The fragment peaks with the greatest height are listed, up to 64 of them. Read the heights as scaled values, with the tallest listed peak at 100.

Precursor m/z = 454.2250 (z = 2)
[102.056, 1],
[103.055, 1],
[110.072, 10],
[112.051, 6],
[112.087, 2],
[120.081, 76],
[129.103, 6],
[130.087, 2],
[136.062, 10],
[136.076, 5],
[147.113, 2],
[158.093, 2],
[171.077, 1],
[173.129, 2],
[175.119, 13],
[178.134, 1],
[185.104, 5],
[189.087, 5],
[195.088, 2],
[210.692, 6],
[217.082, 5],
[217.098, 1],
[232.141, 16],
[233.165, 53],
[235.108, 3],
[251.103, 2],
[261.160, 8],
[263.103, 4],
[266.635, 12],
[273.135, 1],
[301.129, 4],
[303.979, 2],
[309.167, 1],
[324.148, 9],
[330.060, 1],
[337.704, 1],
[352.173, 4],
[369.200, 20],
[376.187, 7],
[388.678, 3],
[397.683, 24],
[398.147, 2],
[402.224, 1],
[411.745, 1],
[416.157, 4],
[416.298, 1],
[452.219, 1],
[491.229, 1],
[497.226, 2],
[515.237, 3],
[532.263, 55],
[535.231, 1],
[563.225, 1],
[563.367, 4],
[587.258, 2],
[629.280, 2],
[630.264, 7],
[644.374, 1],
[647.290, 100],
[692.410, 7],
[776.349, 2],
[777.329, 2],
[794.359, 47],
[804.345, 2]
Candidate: LFDYHGR (prob. 0.99)
Monoisotopic mass: 906.4348 Da
Intensity explained: 85%
Bond coverage: 6 of 6
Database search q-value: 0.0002
Source protein: RNA-binding Raly-like protein (Ralyl, Q8BTF8)
Position in protein: 139-145
Stretches of unproven order: none
Ions assigned:
110.072,imm H
112.087,imm R-NH3
120.081,imm F
136.076,imm Y
158.093,y1-NH3
175.119,y1
195.088,HG internal
232.141,y2
233.165,a2
235.108,FD-CO internal
261.160,b2
263.103,FD internal
266.635,y4(2+)
273.135,YH-CO internal
301.129,YH internal
324.148,y5(2+)
352.173,y3-NH3
369.200,y3
376.187,b3
388.678,y6-H2O(2+)
397.683,y6(2+)
416.157,DYH internal
515.237,y4-NH3
532.263,y4
563.225,FDYH internal
629.280,y5-H2O
630.264,y5-NH3
647.290,y5
776.349,y6-H2O
777.329,y6-NH3
794.359,y6

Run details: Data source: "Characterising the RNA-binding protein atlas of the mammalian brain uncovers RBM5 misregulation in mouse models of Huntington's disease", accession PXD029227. The biological source of the sample is Mus musculus. Sample details: material: brain hemisphere dissociated cells; genotype: wild type (R6/2 littermate); treatment: UV cross-linked (254 nm); extract: oligo(dT) pull-down of RNA-bound peptides; method: Q Exactive HF, C18 nanoLC, DDA. Proteins were cut into peptides with trypsin. Fragmented using HCD.